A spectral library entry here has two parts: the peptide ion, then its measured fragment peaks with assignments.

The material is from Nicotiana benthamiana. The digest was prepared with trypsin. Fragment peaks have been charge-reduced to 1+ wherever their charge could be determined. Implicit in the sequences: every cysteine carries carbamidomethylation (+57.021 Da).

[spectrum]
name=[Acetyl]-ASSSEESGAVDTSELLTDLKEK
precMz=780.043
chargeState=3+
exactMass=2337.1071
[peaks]
- 1705.8840   1.00 [y(16)]
- 1391.7250   0.83 [y(12)]
- 1834.9271   0.73 [y(17)]
- 887.4648   0.72
- 1618.8510   0.65 [y(15)]
- 1173.5918   0.62
- 2050.9998   0.62 [y(19)]
- 1490.7933   0.51 [y(13)]
- 886.4616   0.40
- 270.1083   0.38 [b(3)-H2O]
- 1276.6995   0.37 [y(11)]
- 1128.6064   0.37
- 733.4083   0.35 [y(6)]
- 1175.6504   0.34 [y(10)]
- 1816.9156   0.33 [y(17)-H2O]
- 846.4932   0.32 [y(7)]
- 357.1403   0.27 [b(4)-H2O]
- 1000.5511   0.27
- 1964.9709   0.27
- 1945.9541   0.26 [y(18)-H2O]
- 358.2155   0.25
- 869.4845   0.23
- 287.1423   0.23
- 332.1603   0.23
- 559.2866   0.22
- 339.1297   0.22
- 1561.8319   0.22 [y(14)]
- 1462.7782   0.22
- 959.5767   0.21 [y(8)]
- 2032.9858   0.21 [y(19)-H2O]
- 201.0868   0.21 [b(2)]
- 252.0978   0.19
- 1247.5598   0.19
- 2138.0261   0.18 [y(20)]
- 120.0806   0.17
- 2274.1052   0.17
- 828.4051   0.17
- 1360.6416   0.16
- 199.1439   0.16
- 1088.6193   0.15 [y(9)]
- 217.0816   0.15 [internal SE]
- 129.1021   0.15 [y(1)-H2O]
- 982.4779   0.15
- 517.3329   0.14 [y(4)]
- 114.0548   0.14 [b(1)]
- 1042.4999   0.14
- 183.0761   0.14 [b(2)-H2O]
- 147.1126   0.14 [y(1)]
- 157.0605   0.13
- 259.1473   0.13
- 1373.7267   0.13 [y(12)-H2O]
- 431.2290   0.13
- 486.1830   0.13 [b(5)-H2O]
- 673.3739   0.12
- 1227.6766   0.12
- 199.0710   0.12 [internal SE-H2O]
- 244.0926   0.11
- 147.0762   0.11
- 632.3600   0.11 [y(5)]
- 1687.8748   0.11 [y(16)-H2O]
- 976.4192   0.11
- 346.1241   0.10 [internal SEE]
- 288.1191   0.10 [b(3)]
- 171.1490   0.10
Conf.: 85%